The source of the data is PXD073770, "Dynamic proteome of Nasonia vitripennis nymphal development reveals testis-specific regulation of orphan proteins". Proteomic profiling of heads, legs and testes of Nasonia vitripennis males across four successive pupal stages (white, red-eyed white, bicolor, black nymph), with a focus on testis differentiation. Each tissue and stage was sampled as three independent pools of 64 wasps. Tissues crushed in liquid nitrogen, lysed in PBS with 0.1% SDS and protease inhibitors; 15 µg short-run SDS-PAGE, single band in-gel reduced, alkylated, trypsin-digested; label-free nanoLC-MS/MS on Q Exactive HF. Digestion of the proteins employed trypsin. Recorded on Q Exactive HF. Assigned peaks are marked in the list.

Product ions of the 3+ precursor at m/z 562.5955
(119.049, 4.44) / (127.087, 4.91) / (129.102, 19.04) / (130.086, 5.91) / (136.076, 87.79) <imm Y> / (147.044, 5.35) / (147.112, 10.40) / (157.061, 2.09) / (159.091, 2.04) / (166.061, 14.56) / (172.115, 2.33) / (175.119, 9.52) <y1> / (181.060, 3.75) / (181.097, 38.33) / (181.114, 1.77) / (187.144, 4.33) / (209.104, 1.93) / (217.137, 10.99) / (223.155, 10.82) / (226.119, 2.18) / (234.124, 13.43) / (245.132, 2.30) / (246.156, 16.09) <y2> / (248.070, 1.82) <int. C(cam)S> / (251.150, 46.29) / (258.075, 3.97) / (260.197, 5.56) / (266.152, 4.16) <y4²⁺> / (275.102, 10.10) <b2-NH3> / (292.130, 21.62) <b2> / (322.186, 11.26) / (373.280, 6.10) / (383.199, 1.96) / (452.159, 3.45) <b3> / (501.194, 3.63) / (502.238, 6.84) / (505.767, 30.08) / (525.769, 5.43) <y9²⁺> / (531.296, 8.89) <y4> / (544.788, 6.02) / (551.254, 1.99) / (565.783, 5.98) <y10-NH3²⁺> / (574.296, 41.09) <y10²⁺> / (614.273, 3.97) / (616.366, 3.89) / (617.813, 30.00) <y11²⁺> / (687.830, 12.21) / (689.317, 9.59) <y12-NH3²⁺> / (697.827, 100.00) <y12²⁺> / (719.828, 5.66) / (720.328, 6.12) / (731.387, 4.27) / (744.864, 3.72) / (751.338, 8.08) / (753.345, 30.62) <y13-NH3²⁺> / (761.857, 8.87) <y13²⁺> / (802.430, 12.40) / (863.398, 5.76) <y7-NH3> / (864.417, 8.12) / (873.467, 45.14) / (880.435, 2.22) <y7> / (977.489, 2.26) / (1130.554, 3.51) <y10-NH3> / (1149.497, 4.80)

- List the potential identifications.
  YQC(cam)SPGLAYDREAR (confident, 99%)
Likely co-fragmented peptide: LHAADQDILK, 2+, precursor 562.31. Ions: y1 at 147.112 | b2 at 251.150 | y2 at 260.197 | b3 at 322.186 | y3 at 373.280 | y5 at 616.366 | b7 at 751.338 | y7 at 802.430 | b8 at 864.417 | y8 at 873.467